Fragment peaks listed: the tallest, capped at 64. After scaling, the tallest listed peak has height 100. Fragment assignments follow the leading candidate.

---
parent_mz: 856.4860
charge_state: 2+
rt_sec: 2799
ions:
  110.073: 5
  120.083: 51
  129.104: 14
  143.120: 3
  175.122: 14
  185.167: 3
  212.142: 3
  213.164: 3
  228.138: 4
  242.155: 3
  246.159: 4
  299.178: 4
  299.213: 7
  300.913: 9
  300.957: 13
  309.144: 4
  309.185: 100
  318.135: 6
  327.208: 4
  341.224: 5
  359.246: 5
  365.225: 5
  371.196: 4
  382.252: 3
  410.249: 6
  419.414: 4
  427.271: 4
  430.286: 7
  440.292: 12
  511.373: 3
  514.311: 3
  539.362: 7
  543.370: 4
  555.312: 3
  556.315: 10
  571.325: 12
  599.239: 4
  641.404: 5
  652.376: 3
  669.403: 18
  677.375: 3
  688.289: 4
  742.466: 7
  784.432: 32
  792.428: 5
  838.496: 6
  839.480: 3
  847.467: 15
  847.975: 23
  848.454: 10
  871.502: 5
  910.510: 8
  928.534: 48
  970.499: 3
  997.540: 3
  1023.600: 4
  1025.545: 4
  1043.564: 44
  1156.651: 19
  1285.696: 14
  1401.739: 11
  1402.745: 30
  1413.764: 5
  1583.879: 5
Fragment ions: 928.534: y9 | 1043.564: y10 | 784.432: b7 | 847.975: prec-NH3^2+ | 1156.651: y11 | 669.403: b6 | 847.467: prec-H2O^2+ | 1285.696: y12 | 175.122: y1 | 556.315: b5 | 742.466: y7 | 430.286: y4 | 299.213: b3 | 410.249: b4-NH3 | 359.246: y3 | 1583.879: y15 | 871.502: y8 | 792.428: y15^2+ | 1413.764: y13 | 641.404: a6 | 1025.545: y10-H2O | 299.178: int GLQ | 246.159: y2 | 427.271: b4 | 371.196: int LQE | 543.370: y5 | 652.376: b6-NH3 | 970.499: b9
Match: KGLQELN(+0.98)GEQALALAR
Conf.: firm, 99%
Next best: none in contention
Modified residues: deamidation on N7 | Calculated mass: 1710.9264 Da | Mass error: +18.1 ppm | Intensity explained: 47% | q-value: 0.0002 | Measured neutral mass: 1710.957 Da | Order not shown by the fragments: G2-L3, Q10-A11

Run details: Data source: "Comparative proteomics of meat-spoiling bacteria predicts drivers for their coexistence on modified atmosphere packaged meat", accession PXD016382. Recorded for this sample: material: bacterial cells; medium: meat simulation medium; time: exponential growth phase. The peptides result from digestion with trypsin. Fragmentation: HCD; instrument: Q Exactive HF-X.